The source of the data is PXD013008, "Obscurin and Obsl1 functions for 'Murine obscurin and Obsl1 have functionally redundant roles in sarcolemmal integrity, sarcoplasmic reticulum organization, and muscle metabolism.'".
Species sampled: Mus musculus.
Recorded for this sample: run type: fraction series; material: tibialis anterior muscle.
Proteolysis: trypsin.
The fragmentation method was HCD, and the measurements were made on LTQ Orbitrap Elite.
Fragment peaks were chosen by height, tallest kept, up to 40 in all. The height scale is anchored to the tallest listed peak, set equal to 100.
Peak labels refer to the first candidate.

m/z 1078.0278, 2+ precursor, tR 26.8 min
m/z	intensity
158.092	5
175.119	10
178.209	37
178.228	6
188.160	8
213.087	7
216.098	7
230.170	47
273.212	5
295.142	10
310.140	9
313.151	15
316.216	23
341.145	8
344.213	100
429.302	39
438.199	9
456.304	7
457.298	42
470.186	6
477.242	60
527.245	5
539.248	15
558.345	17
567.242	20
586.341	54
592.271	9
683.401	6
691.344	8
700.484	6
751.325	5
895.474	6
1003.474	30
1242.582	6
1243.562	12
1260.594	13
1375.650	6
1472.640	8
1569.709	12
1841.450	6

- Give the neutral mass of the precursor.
  It comes to 2154.041 Da, via (m/z − 1.00728) × 2.

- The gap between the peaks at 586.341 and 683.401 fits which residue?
  Gap: 97.060 | Match: proline (P) | Residue mass: 97.053

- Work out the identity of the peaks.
  y1-NH3 158.092
y1 175.119
internal PD 213.087
internal SQ 216.098
tag ion 230.170
internal PSQ-H2O 295.142
internal PPD 310.140
internal PSQ 313.151
a1 316.216
internal PDQ 341.145
b1 344.213
a2 429.302
internal PPDQ 438.199
b2 457.298
internal PDQE 470.186
y4 477.242
internal PSQVD 527.245
a3 558.345
internal PPDQE 567.242
b3 586.341
y5 592.271
b4 683.401
y6 691.344
b6 895.474
y9 1003.474
y11-H2O 1242.582
y11-NH3 1243.562
y11 1260.594
y14 1569.709

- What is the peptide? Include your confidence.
  (+229.16)-NIEPPDQEPSQVDSQSR
Confidence in the match: 0.99

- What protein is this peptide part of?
  Ryanodine receptor 1 (Ryr1, E9PZQ0), residues 1053 to 1069.

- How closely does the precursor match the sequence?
  The mass error is +0.9 ppm, as the calculated m/z is 1078.0269.